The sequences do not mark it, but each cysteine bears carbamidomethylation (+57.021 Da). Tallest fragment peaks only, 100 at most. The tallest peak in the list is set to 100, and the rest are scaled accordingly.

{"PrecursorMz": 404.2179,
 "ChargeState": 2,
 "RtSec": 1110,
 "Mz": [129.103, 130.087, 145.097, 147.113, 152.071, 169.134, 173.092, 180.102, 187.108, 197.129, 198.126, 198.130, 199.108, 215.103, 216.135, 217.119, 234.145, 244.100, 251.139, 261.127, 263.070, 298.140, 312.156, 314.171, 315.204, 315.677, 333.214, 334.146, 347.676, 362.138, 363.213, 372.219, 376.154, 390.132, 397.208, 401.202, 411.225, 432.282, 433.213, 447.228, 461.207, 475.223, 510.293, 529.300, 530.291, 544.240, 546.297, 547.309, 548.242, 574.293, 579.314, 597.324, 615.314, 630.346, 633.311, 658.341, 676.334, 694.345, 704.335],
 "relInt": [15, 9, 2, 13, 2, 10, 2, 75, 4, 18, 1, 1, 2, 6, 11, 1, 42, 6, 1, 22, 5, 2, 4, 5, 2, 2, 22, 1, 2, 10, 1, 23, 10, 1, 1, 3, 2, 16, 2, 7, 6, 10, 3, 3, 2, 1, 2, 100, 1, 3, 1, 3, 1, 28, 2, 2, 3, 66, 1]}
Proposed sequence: LM[Oxidation]DVVSK
Chance of being right: 99%
Other contenders: -
PTMs: oxidation on M2; Elemental formula: C34H62N8O12S; Error: +0.6 ppm; Source protein: Chondroitin sulfate glucuronyltransferase (CHPF2, Q9P2E5); Protein positions: 576-582; Protein's organism: Homo sapiens
Annotation: 129.103 y1-H2O | 130.087 y1-NH3 | 147.113 y1 | 187.108 int. VS | 197.129 b2-CH4SO | 198.130 b2-CH4SO 13C | 215.103 int. DV | 216.135 y2-H2O | 217.119 y2-NH3 | 234.145 y2 | 261.127 b2 | 263.070 int. M[Oxidation]D | 312.156 b3-CH4SO | 314.171 int. DVV | 315.204 y3-H2O | 315.677 y6-CH4SO++ | 333.214 y3 | 347.676 y6++ | 362.138 int. M[Oxidation]DV | 372.219 prec-CH4SO++ | 376.154 b3 | 401.202 int. DVVS | 411.225 b4-CH4SO | 432.282 y4 | 447.228 a4 | 461.207 int. M[Oxidation]DVV | 475.223 b4 | 510.293 b5-CH4SO | 529.300 y5-H2O | 546.297 a5 | 547.309 y5 | 574.293 b5 | 597.324 b6-CH4SO | 630.346 y6-CH4SO | 676.334 y6-H2O | 694.345 y6

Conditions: The sample comes from Homo sapiens. Digestion: trypsin. The experiment used HCD for fragmentation.